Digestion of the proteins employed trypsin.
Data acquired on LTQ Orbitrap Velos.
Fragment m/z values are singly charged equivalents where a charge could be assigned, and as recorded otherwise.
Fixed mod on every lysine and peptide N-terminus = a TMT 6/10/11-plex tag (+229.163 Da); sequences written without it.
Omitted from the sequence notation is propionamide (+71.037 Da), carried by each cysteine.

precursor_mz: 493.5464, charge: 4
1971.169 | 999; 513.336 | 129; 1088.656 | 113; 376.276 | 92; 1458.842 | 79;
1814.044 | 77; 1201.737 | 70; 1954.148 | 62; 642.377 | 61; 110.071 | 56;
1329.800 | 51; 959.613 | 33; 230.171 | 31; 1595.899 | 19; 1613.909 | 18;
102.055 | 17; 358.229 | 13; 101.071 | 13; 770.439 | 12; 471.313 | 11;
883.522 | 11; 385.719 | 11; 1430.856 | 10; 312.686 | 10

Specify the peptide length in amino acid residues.
Peptide length = 10 residues.

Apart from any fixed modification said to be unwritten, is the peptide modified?
No, nothing to report.

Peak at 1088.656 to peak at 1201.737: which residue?
A gap of 113.081 fits leucine or isoleucine (L/I), residue mass 113.084.

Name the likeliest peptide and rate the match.
1) QIMKEIQEHK (99%)

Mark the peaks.
376.276 (y1+); 513.336 (y2+); 642.377 (y3+); 770.439 (y4+); 385.719 (y4++); 883.522 (y5+); 358.229 (b1+); 471.313 (b2+); 959.613 (b4+); 1088.656 (b5+); 1201.737 (b6+); 1329.800 (b7+); 1458.842 (b8+); 1595.899 (b9+); 312.686 (y3-H2O++); 1430.856 (a8+); 1971.169 (prec+); 101.071 (immonium Q); 102.055 (immonium E); 110.071 (immonium H); 230.171 (intact tag)

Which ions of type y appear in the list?
y1, y2, y3, y4 and y5.

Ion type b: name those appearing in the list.
b1, b2, b4, b5, b6, b7, b8 and b9.

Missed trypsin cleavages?
missed=1; after K4.